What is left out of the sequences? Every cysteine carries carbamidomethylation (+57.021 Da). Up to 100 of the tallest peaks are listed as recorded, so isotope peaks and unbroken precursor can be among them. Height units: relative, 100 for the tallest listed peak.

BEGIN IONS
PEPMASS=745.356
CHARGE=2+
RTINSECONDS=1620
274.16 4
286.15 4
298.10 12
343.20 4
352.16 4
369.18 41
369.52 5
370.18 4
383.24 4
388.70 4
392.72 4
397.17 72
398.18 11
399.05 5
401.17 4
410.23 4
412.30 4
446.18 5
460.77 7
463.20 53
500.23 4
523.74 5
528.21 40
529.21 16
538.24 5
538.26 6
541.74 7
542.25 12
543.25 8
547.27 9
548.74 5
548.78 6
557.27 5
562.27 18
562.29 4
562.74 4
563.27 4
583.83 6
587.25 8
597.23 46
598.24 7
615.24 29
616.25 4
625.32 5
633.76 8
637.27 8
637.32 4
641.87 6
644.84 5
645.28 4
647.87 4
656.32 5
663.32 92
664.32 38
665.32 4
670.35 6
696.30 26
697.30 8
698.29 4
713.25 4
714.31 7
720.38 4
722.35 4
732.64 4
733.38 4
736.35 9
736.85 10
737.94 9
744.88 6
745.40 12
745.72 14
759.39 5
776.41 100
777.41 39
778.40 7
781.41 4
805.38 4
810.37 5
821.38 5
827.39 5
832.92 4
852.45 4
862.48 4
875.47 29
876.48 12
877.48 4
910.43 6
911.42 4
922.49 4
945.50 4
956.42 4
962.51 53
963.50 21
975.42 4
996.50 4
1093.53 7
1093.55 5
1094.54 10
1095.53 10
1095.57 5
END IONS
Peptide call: (pyro)-QEGVMSVLTVCQR (99%)
PTMs: cyclisation to pyroglutamate on the N-terminus | Elemental formula: C61H104N18O21S2 | Intensity explained: 65% | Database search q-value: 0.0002 | Protein match: Pericentrin (PCNT, O95613) | Location: 2016-2028 | Organism: Homo sapiens
Fragment matches:
y2-NH3 286.15
b3 298.10
y6^2 388.70
b4 397.17
y3-NH3 446.18
y3 463.20
b5 528.21
b5 isotope 529.21
y9-H2O^2 538.26
y9^2 547.27
y4 562.27
y4 isotope 563.27
a6 587.25
b6-H2O 597.23
b6 615.24
y11^2 625.32
y5 663.32
y5 isotope 664.32
b7-H2O 696.30
b7-H2O isotope 697.30
b7 714.31
precursor-H2O^2 736.35
precursor-NH3^2 736.85
y6 776.41
y6 isotope 777.41
b8-NH3 810.37
b8 827.39
y7 875.47
y7 isotope 876.48
y7 2nd isotope 877.48
b9-H2O 910.43
y8 962.51
y9 1093.55

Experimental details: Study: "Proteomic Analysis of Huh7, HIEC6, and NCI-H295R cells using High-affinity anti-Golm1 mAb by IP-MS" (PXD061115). Organism of origin: Homo sapiens. The sample: strain: HIEC-6; treatment: control IgG pull-down; extract: immunoprecipitation. Digestion enzyme: trypsin. Instrument = Bruker Daltonics timsTOF series.